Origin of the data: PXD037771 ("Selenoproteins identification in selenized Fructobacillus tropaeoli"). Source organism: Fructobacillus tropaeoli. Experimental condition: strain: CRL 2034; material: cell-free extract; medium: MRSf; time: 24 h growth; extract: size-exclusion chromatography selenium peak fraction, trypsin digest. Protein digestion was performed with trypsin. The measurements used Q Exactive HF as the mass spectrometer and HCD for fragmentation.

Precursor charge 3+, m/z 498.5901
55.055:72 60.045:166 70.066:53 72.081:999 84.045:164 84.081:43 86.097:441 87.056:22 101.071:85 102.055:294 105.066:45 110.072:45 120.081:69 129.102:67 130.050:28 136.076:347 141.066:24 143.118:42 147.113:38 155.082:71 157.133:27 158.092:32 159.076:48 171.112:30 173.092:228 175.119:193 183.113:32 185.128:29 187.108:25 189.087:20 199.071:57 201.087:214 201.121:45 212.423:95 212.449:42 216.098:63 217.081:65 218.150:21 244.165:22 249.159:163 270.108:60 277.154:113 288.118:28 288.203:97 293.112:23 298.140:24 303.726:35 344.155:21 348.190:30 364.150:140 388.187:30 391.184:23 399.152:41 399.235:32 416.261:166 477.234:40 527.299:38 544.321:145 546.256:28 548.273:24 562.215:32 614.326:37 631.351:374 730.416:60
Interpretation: AEYLASEVSQQLR - confident
Modifications: none
Mass error: -2.5 ppm
Explained intensity: 82%
Bond coverage: 10 of 12
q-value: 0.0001
Fragment ions: 175.119 y1 | 288.203 y2 | 416.261 y3 | 544.321 y4 | 631.351 y5 | 730.416 y6 | 201.087 b2 | 364.150 b3 | 477.234 b4 | 548.273 b5 | 158.092 y1-NH3 | 399.235 y3-NH3 | 527.299 y4-NH3 | 614.326 y5-NH3 | 173.092 a2 | 141.066 internal AS-H2O | 157.133 internal LA-CO | 159.076 internal AS | 185.128 internal LA | 187.108 internal VS | 189.087 internal SE-CO | 199.071 internal SE-H2O | 216.098 internal SQ | 217.081 internal SE | 249.159 internal YL-CO | 270.108 internal ASE-H2O | 277.154 internal YL | 288.118 internal ASE | 293.112 internal EY | 344.155 internal SQQ | 348.190 internal YLA | 60.045 imm. S | 72.081 imm. V | 84.045 imm. E-H2O | 86.097 imm. L/I | 101.071 imm. Q | 102.055 imm. E | 136.076 imm. Y